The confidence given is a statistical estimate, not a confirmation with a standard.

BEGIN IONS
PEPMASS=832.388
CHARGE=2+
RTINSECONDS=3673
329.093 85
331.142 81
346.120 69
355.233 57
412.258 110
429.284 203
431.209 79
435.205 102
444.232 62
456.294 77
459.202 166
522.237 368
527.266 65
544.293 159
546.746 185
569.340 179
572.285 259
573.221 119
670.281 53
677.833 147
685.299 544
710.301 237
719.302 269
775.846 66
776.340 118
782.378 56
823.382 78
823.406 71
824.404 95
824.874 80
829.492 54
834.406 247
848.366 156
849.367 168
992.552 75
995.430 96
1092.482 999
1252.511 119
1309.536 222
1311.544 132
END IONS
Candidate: LLQGC[Carbamidomethyl]PFYYSMER (confidence 0.99)
Modifications: carbamidomethylation on C5 | Share of listed intensity explained: 68% | Cleavages seen: 10 of 12 | Measured neutral mass: 1662.761 Da | Residues whose order the peaks leave open: M11-R13
Fragment matches:
- 435.205: y3+ +MER
- 522.237: y4+ +S
- 685.299: y5+ +Y
- 848.366: y6+ +Y
- 995.430: y7+ +F
- 1092.482: y8+ +P
- 546.746: y8++
- 1252.511: y9+ +C[Carbamidomethyl]
- 1309.536: y10+ +G
- 719.302: y11++ +Q
- 775.846: y12++ +L
- 355.233: b3+ +LLQ
- 412.258: b4+ +G
- 572.285: b5+ +C[Carbamidomethyl]
- 710.301: y11-H2O++
- 544.293: a5+
- 823.382: p-H2O++
- 346.120: internal-QGC[Carbamidomethyl]
- 459.202: internal-LQGC[Carbamidomethyl]
- 849.367: y6+ isotope
Probably co-isolated: VHC[Carbamidomethyl]C[Carbamidomethyl]LYFLPPSIR [z=2] - y5+ 569.340, b5+ 670.281, y7+ 829.492, y8+ 992.552

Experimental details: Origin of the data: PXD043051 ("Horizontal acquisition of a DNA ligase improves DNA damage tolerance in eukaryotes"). In terms of species, the sample is from Adineta vaga. Conditions of this sample: material: whole animal soluble protein extract. The proteins were cleaved with trypsin. Acquisition instrument: timsTOF Pro.